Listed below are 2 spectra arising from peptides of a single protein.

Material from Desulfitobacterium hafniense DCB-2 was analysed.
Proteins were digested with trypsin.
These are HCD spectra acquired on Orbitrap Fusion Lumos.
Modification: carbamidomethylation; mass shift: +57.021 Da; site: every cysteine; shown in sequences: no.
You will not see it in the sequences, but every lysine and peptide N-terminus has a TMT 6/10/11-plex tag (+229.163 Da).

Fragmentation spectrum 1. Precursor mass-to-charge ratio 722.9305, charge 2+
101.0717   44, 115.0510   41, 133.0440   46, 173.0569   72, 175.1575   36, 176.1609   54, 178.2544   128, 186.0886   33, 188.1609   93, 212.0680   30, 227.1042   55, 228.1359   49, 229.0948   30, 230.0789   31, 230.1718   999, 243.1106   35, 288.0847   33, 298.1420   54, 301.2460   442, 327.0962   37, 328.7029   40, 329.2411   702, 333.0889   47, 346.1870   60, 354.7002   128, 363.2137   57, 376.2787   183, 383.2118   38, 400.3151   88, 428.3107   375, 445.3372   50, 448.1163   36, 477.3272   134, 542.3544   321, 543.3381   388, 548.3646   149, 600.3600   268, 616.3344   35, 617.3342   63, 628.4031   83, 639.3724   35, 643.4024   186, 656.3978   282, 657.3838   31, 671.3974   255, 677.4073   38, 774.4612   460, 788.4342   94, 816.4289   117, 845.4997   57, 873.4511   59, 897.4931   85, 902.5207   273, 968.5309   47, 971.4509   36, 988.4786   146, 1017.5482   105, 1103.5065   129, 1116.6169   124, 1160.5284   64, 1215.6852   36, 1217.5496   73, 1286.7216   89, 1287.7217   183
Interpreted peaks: y1 +K = 376.2787 | y2 +T = 477.3272 | y3 +A = 548.3646 | y4 +E = 677.4073 | y5 +P = 774.4612 | y6 +A = 845.4997 | y7 +G = 902.5207 | y8 +D = 1017.5482 | y9 +V = 1116.6169 | b1 +V = 329.2411 | b2 +V = 428.3107 | b3 +D = 543.3381 | b4 +G = 600.3600 | b5 +A = 671.3974 | b7 +PE = 897.4931 | b8 +A = 968.5309 | a1 = 301.2460 | a2 = 400.3151 | a5 = 643.4024 | internal-DG = 173.0569 | internal-PE = 227.1042 | internal-APE = 298.1420 | whole tag = 230.1718
Sequence: VVDGAPEATK
Estimated confidence: 99%

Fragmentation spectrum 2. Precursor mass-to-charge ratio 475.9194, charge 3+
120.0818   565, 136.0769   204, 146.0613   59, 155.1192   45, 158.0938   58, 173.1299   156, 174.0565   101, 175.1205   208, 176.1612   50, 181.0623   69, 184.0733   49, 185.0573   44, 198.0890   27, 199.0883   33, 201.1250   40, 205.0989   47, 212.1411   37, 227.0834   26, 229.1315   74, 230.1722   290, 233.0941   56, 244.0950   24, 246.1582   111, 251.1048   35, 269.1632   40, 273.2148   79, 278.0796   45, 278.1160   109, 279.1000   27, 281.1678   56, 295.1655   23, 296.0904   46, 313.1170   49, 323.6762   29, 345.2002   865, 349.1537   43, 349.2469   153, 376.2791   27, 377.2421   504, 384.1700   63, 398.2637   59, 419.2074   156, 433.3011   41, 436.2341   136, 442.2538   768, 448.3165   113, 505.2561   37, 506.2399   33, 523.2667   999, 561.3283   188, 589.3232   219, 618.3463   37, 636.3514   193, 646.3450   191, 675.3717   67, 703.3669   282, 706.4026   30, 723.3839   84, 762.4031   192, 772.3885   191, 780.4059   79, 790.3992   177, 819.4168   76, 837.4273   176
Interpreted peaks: y1 +R = 175.1205 | y2 +A = 246.1582 | y3 +W(kyn) = 436.2341 | y4 +S = 523.2667 | y5 +I = 636.3514 | y6 +S = 723.3839 | y7 +G = 780.4059 | y8 +G = 837.4273 | b1 +D = 345.2002 | b2 +P = 442.2538 | b3 +F = 589.3232 | b4 +G = 646.3450 | b5 +G = 703.3669 | b6 +S = 790.3992 | y1-NH3 = 158.0938 | y2-NH3 = 229.1315 | y3-NH3 = 419.2074 | y4-H2O = 505.2561 | y4-NH3 = 506.2399 | y5-H2O = 618.3463 | y8-H2O = 819.4168 | b6-H2O = 772.3885 | a3 = 561.3283 | a5 = 675.3717 | a6 = 762.4031 | internal-SI-CO = 173.1299 | internal-SI = 201.1250 | internal-FG = 205.0989 | internal-SW(kyn) = 278.1160 | internal-SW(kyn)A = 349.1537 | Imm-F = 120.0818 | whole tag = 230.1722
Sequence: DPFGGSISW(kyn)AR
Estimated confidence: 90%

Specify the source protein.
3-chloro-4-hydroxyphenylacetate reductive dehalogenase (cprA, P81594).

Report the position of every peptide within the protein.
DPFGGSISWAR (122-132), VVDGAPEATK (140-149).

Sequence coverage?
21/445 residues (5%).